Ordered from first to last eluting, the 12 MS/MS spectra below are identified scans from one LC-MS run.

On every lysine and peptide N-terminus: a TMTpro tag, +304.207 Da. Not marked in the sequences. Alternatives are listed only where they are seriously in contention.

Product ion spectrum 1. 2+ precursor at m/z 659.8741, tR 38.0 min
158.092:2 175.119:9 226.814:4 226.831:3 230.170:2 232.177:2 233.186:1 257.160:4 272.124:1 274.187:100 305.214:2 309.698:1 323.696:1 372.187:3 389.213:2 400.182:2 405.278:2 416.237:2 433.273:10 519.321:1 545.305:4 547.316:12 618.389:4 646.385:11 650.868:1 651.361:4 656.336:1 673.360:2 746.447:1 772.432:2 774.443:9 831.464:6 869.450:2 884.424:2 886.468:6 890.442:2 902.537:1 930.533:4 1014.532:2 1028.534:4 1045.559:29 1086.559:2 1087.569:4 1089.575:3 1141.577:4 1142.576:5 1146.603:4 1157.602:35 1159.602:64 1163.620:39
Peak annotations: y_1 +R (175.119); y_2 +V (274.187); y_3 +D (389.213); y_5 +GV (545.305); y_6 +Q (673.360); y_7 +V (772.432); y_8 +N (886.468); b_1 +Q (433.273); b_2 +N (547.316); b_3 +V (646.385); b_4 +Q (774.443); b_5 +G (831.464); b_6 +V (930.533); b_7 +D (1045.559); y_1-NH3 (158.092); y_2-NH3 (257.160); y_3-NH3 (372.187); y_6-NH3 (656.336); y_8-NH3 (869.450); b_7-NH3 (1028.534); a_1 (405.278); a_2 (519.321); a_3 (618.389); a_4 (746.447); a_6 (902.537); prec-H2O(2+) (650.868); prec-NH3(2+) (651.361); int. GVD (272.124); int. QGVD (400.182); tag ion (305.214)
Proposed sequence: QNVQGVDVR
Posterior probability: 99%
Modified residues: only the fixed ones; Chemical formula: C49[13C]7H96N16[15N]2O18; Measured neutral mass: 1317.734 Da; Stretches of unproven order: none

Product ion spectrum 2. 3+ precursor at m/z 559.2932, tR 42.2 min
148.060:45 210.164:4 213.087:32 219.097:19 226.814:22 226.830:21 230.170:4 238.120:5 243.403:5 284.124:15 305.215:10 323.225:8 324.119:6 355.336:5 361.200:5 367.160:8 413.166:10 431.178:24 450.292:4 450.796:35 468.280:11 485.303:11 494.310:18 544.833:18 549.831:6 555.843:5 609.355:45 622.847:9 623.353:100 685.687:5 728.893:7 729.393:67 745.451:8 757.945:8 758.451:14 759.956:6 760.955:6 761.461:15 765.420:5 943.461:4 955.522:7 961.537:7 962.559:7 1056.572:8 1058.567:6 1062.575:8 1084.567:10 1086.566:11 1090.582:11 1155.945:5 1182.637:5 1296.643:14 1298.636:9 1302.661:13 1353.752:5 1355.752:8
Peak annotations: y_1 +E (148.060); y_2 +A (219.097); y_4 +PD (431.178); b_1 +Y (468.280); b_2(2+) +K (450.796); b_3(2+) +S (494.310); b_5(2+) +EE (623.353); b_7(2+) +PD (729.393); y_4-H2O (413.166); b_3-H2O(2+) (485.303); b_4-H2O(2+) (549.831); int. PD (213.087); int. PDA (284.124); tag ion (305.215)
Proposed sequence: YKSEEPDAE
Posterior probability: 99%
Modified residues: only the fixed ones; Chemical formula: C61[13C]14H116N12[15N]4O26; Measured neutral mass: 1674.858 Da; Stretches of unproven order: P6-D7

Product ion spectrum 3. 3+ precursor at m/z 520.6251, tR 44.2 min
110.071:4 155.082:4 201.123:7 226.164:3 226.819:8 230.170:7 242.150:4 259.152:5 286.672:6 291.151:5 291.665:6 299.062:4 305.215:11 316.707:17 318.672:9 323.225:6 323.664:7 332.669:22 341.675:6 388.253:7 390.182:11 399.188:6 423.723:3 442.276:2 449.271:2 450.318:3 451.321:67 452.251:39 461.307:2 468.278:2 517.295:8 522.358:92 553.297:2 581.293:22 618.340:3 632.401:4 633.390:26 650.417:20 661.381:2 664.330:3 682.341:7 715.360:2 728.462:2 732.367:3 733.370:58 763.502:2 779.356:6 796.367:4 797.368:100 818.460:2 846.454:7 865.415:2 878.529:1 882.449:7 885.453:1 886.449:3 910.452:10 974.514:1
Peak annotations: y_1 +K (451.321); y_1(2+) (226.164); y_2 +A (522.358); y_3 +Q (650.417); y_4 +L (763.502); y_5 +D (878.529); b_1 +M[+15.9949] (452.251); b_2 +E (581.293); b_3 +T (682.341); b_4 +D (797.368); b_5 +L (910.452); y_3-NH3 (633.390); b_2-CH4SO (517.295); b_3-CH4SO (618.340); b_3-H2O (664.330); b_4-CH4SO (733.370); b_4-H2O (779.356); b_5-CH4SO (846.454); b_6-CH4SO (974.514); a_2 (553.297); int. LQ (242.150); tag ion (305.215)
Proposed sequence: M[+15.9949]ETDLQAK
Posterior probability: 99%
Modified residues: oxidation on M1; Chemical formula: C54[13C]14H116N12[15N]4O22S; Measured neutral mass: 1558.853 Da; Stretches of unproven order: none

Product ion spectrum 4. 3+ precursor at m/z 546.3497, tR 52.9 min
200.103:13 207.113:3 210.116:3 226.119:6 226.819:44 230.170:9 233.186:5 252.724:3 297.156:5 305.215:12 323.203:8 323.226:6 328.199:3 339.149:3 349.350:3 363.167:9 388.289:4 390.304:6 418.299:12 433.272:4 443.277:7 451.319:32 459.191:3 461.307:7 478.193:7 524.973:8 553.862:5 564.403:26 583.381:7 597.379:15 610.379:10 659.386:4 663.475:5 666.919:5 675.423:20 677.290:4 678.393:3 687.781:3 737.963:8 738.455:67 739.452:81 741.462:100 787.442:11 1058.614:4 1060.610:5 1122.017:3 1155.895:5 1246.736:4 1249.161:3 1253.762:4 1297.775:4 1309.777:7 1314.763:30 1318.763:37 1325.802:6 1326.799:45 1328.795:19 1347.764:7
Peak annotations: y_7 (659.386); y_9 +GA (787.442); y_10(2+) +K (610.379); b_1 +I (418.299); b_6(2+) (553.862); b_7(2+) +S (597.379); b_9(2+) +VG (675.423); y_3-NH3 (328.199); b_9-NH3(2+) (666.919); a_1 (390.304); tag ion (305.215)
Proposed sequence: IKGAAGSVGLR
Posterior probability: 90%
Modified residues: only the fixed ones; Chemical formula: C60[13C]14H131N17[15N]4O19; Measured neutral mass: 1636.027 Da; Stretches of unproven order: G3-A4, A5-G6, V8-G9, L10-R11

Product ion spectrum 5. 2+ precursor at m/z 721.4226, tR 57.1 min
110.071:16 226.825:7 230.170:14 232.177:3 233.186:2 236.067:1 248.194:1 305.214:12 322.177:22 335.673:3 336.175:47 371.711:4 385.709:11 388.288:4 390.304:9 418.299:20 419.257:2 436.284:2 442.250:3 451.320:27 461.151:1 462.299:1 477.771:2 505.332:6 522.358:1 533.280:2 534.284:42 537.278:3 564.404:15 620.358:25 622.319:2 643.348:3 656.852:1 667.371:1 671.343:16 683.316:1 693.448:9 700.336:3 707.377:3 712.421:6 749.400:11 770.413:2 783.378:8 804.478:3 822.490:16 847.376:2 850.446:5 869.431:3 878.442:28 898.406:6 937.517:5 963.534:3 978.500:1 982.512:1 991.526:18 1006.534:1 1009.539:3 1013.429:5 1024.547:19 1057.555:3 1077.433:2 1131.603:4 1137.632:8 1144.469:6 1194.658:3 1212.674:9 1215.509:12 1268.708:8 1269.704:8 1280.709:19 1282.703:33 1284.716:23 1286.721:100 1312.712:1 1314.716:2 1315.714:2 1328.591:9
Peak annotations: y_1 +K (451.320); y_2 +L (564.404); y_3 +E (693.448); y_4 +E (822.490); y_5 +D (937.517); y_6 +S (1024.547); b_1 +L (418.299); b_2 +S (505.332); b_3 +D (620.358); b_4 +E (749.400); b_5 +E (878.442); b_6 +L (991.526); y_4-H2O (804.478); y_6-H2O (1006.534); a_1 (390.304); a_5 (850.446); a_6 (963.534); prec-H2O(2+) (712.421); int. SDEE (461.151); tag ion (305.214)
Proposed sequence: LSDEELK
Posterior probability: 99%
Modified residues: only the fixed ones; Chemical formula: C51[13C]14H110N10[15N]4O21; Measured neutral mass: 1440.831 Da; Stretches of unproven order: none
Another precursor seems to contribute: GGDHVIAMDDM[+15.9949]YGGTFR/3 at m/z 721.34, with b_2 (419.257); b_3 (534.284); y_5 (537.278); b_4 (671.343); b_5 (770.413); y_7 (847.376); y_9 (1077.433)

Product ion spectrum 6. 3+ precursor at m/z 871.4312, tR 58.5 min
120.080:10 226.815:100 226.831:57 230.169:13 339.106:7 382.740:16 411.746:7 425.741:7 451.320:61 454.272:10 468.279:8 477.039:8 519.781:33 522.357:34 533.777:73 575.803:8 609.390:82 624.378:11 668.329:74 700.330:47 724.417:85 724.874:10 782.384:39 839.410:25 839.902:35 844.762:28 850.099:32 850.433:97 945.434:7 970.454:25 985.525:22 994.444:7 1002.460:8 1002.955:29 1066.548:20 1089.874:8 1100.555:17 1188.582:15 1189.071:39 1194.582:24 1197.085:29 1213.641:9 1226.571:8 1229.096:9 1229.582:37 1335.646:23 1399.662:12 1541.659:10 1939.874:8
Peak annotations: y_1 +K (451.320); y_2 +A (522.357); y_3 +S (609.390); y_4 +D (724.417); y_6 +NF (985.525); y_7 +D (1100.555); y_8 +L (1213.641); b_1 +Y (468.279); b_2 +R (624.378); b_4(2+) +PE (425.741); b_6 +TD (1066.548); b_6(2+) (533.777); b_9 +M[+15.9949]AD (1399.662); b_9(2+) (700.330); b_14(2+) (1002.460); b_9-CH4SO (1335.646); prec-CH4SO(3+) (850.099); imm(F) (120.080)
Proposed sequence: YRPETDM[+15.9949]ADLDNFDSAK
Posterior probability: 99%
Modified residues: oxidation on M7; Chemical formula: C100[13C]14H176N24[15N]4O39S; Measured neutral mass: 2611.272 Da; Stretches of unproven order: P3-E4, T5-D6, M7-D9, N12-F13

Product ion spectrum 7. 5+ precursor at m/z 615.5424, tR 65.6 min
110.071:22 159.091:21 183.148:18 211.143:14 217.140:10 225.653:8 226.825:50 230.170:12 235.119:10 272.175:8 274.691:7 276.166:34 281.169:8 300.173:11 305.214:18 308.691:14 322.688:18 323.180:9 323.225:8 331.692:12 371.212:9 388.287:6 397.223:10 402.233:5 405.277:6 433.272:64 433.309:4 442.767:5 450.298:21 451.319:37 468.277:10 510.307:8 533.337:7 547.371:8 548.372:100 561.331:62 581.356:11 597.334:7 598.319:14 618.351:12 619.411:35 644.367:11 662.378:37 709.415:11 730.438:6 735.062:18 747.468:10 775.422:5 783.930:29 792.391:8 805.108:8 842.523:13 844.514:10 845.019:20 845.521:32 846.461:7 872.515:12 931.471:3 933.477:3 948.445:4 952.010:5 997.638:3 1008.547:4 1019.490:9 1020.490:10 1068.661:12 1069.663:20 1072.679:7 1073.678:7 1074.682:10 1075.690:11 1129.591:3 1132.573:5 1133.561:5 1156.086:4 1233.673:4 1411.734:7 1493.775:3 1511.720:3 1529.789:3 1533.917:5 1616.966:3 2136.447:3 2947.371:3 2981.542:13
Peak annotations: y_1 +K (451.319); y_2 +P (548.372); y_2(2+) (274.691); y_3 +A (619.411); y_4 +Q (747.468); y_5(2+) +H (442.767); y_8 +MAF (1233.673); y_11(2+) +PHV (783.930); y_14(2+) +AQH (952.010); y_15(2+) +L (1008.547); b_1 +Q (433.272); b_2 +Q (561.331); b_3 +T (662.378); b_5 +PL (872.515); y_1-H2O (433.309); y_4-NH3 (730.438); y_11-NH3(2+) (775.422); b_3-H2O (644.367); a_1 (405.277); a_2 (533.337); a_5 (844.514); int. PL-CO (183.148); int. PL (211.143); int. HP (235.119); int. PLW (397.223); int. PLWL (510.307); imm(H) (110.071); imm(W) (159.091); tag ion (305.214)
Proposed sequence: QQTPLWLAQHPHVMAFHQAPK
Posterior probability: 99%
Modified residues: only the fixed ones; Chemical formula: C130[13C]14H219N35[15N]4O33S; Measured neutral mass: 3072.676 Da; Stretches of unproven order: P4-L5, A8-H10, P11-V13, M14-F16

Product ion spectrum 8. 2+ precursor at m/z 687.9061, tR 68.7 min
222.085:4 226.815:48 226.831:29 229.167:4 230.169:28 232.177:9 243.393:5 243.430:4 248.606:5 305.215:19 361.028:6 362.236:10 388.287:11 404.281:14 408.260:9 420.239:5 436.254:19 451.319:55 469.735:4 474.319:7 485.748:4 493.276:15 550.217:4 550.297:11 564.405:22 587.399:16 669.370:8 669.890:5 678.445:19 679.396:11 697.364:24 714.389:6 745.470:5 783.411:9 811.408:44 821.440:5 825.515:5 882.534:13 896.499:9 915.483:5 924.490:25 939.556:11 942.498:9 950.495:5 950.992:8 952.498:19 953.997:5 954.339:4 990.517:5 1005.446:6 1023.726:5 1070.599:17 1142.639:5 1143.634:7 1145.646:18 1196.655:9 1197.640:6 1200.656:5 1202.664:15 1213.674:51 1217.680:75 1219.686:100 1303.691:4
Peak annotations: y_1 +K (451.319); y_2 +L (564.405); y_3 +N (678.445); y_4 +F (825.515); y_5 +G (882.534); y_6 +G (939.556); b_1 +M (436.254); b_2 +G (493.276); b_3 +G (550.297); b_4 +F (697.364); b_5 +N (811.408); b_6 +L (924.490); a_1 (408.260); a_4 (669.370); a_5 (783.411); a_6 (896.499); prec-NH3(2+) (679.396); tag ion (305.215)
Proposed sequence: MGGFNLK
Posterior probability: 99%
Modified residues: only the fixed ones; Chemical formula: C50[13C]14H105N11[15N]4O15S; Measured neutral mass: 1373.798 Da; Stretches of unproven order: none

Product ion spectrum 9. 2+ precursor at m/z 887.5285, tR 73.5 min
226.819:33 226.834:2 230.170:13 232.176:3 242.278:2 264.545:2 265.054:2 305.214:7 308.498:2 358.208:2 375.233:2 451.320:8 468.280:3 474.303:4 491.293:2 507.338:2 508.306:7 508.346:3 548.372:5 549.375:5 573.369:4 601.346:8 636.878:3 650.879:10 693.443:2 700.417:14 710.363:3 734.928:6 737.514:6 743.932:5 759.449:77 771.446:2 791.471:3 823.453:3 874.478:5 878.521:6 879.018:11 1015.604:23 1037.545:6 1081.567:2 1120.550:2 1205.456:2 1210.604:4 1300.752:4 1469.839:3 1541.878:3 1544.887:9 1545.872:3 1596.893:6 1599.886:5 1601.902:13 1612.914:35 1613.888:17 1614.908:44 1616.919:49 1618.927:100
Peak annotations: y_3 +SLR (375.233); y_4 +V (474.303); y_5 +V (573.369); y_6 +W (759.449); y_7 +D (874.478); y_8 +Y (1037.545); b_1 +K (737.514); b_3 +YD (1015.604); b_4(2+) +W (601.346); b_5 +V (1300.752); b_5(2+) (650.879); b_6(2+) +V (700.417); b_7(2+) +S (743.932); y_3-NH3 (358.208); b_7-NH3 (1469.839); b_7-H2O(2+) (734.928); b_8-H2O(2+) (791.471); prec-H2O(2+) (878.521); prec-NH3(2+) (879.018); tag ion (305.214)
Proposed sequence: KYDWVVSLR
Posterior probability: 99%
Modified residues: only the fixed ones; Chemical formula: C71[13C]14H134N16[15N]4O20; Measured neutral mass: 1773.042 Da; Stretches of unproven order: L8-R9

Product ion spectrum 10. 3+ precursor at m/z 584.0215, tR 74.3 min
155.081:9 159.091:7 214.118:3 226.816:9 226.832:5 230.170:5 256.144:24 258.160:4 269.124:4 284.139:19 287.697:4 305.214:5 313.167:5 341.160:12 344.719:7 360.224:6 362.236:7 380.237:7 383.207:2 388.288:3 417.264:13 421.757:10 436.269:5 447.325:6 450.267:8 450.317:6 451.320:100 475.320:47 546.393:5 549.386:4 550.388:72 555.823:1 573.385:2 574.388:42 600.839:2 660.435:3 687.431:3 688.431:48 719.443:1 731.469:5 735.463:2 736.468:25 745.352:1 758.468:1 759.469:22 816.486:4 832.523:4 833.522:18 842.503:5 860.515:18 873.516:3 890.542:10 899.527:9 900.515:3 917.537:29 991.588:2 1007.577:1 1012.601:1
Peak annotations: y_1 +K (451.320); y_2 +V (550.388); y_3 +W (736.468); y_4 +P (833.522); y_4(2+) (417.264); y_5 +G (890.542); y_6 +T (991.588); b_1 +G (362.236); b_2 +L (475.320); b_3 +V (574.388); b_4 +N (688.431); b_5 +A (759.469); b_6 +T (860.515); b_7 +G (917.537); y_3-NH3 (719.443); y_3-NH3(2+) (360.224); y_4-NH3 (816.486); y_5-NH3 (873.516); b_6-H2O (842.503); b_7-H2O (899.527); b_7-NH3 (900.515); a_2 (447.325); a_3 (546.393); a_4 (660.435); a_5 (731.469); a_6 (832.523); int. GP (155.081); int. VN (214.118); int. PW-CO (256.144); int. PW (284.139); int. GPW (341.160); int. PWV (383.207); imm(W) (159.091); tag ion (305.214)
Proposed sequence: GLVNATGPWVK
Posterior probability: 99%
Modified residues: only the fixed ones; Chemical formula: C69[13C]14H134N16[15N]4O20; Measured neutral mass: 1749.043 Da; Stretches of unproven order: none

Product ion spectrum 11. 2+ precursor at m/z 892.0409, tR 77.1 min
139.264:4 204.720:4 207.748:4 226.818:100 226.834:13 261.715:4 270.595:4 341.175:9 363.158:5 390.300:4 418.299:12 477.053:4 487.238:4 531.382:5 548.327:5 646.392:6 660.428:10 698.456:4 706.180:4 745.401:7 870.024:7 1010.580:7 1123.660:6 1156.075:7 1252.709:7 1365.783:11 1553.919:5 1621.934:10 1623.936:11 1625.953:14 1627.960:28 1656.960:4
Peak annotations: y_9 (1010.580); y_10 +L (1123.660); y_11 +E (1252.709); y_12 +L (1365.783); b_1 +L (418.299); b_2 +L (531.382); b_3 +E (660.428); b_7(2+) (548.327); b_9-H2O(2+) (646.392); a_1 (390.300)
Proposed sequence: LLELGHQITVVTR
Posterior probability: 90%
Modified residues: only the fixed ones; Chemical formula: C74[13C]7H140N20[15N]2O22; Measured neutral mass: 1782.067 Da; Stretches of unproven order: G5-Q7, I8-R13

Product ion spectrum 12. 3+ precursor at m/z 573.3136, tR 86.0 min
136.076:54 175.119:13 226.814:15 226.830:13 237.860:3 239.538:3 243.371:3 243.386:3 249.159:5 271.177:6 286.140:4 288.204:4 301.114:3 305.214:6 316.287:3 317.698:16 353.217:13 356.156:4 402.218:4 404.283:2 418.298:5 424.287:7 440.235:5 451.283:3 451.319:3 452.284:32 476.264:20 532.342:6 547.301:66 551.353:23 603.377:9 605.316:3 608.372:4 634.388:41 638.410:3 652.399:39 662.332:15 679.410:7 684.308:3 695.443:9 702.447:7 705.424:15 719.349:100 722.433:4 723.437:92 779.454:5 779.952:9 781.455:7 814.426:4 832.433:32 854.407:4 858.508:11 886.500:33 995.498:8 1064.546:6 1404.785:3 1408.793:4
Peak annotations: y_1 +R (175.119); y_2 +L (288.204); y_4 +GM (476.264); y_5 +A (547.301); y_6 +D (662.332); y_7 +G (719.349); y_8 +L (832.433); y_9 +Y (995.498); b_1 +F (452.284); b_2 +V (551.353); b_3 +T (652.399); b_4 +A (723.437); b_5 +Y (886.500); y_2-NH3 (271.177); y_3-NH3 (402.218); y_8-H2O (814.426); b_3-H2O (634.388); b_4-H2O (705.424); a_1 (424.287); a_4 (695.443); a_5 (858.508); int. LGD (286.140); int. GDAG (301.114); imm(Y) (136.076); tag ion (305.214)
Proposed sequence: FVTAYLGDAGMLR
Posterior probability: 99%
Modified residues: only the fixed ones; Chemical formula: C72[13C]7H125N17[15N]2O21S; Measured neutral mass: 1716.919 Da; Stretches of unproven order: G10-M11

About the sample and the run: The proteins were cleaved with trypsin. Spectrometer: Orbitrap Fusion Lumos.